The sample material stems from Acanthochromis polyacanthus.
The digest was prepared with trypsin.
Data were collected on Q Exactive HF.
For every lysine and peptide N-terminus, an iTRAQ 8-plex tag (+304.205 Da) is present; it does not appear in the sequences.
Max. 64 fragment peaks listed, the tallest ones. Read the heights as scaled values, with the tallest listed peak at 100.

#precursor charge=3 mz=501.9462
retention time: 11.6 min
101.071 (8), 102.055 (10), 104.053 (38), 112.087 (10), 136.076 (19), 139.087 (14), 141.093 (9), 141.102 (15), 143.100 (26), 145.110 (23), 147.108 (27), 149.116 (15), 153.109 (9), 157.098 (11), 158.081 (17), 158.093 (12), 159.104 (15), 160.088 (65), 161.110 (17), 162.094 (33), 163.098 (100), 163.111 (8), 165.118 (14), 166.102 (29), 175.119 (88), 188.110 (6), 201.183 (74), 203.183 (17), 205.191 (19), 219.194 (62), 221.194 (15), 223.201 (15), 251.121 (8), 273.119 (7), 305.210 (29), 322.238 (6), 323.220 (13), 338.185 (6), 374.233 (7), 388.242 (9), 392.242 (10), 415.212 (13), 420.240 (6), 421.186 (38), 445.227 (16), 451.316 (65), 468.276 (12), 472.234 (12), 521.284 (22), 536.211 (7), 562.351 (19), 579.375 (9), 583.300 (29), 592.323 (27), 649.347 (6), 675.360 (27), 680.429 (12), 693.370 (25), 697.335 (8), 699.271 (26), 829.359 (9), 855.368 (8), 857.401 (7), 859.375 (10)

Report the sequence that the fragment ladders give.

The precursor m/z of 501.9462 at charge 3+ translates to a neutral mass of 1502.817 Da.

Beginning at water plus a proton (19.018), read the y ions from the C-terminus:
y1 451.316: +432.298 = K(+304.21)
y2 579.375: +128.059 = Q
y3 680.429: +101.054 = T
Delta (MH+ - last y): 823.40 = a gap (residues unknown)

Here is the b series, read from the N-terminus and starting from a proton (1.007):
b1 392.242: +391.235 = S with the terminal +304.21
b2 521.284: +129.042 = E
b3 592.323: +71.039 = A
b4 693.370: +101.047 = T

The complement of y 680.429 lies 131.03 from b 693.370: M

SEATMTQK is the matched peptide, and its calculated mass is 1502.822 Da.

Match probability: 99%
Marked peaks: 451.32 -> y1 +K, 579.38 -> y2 +Q, 680.43 -> y3 +T, 392.24 -> b1 +S, 521.28 -> b2 +E, 592.32 -> b3 +A, 693.37 -> b4 +T, 562.35 -> y2-17, 675.36 -> b4-18, 101.07 -> imm Q, 102.06 -> imm E, 104.05 -> imm M, 305.21 -> tag ion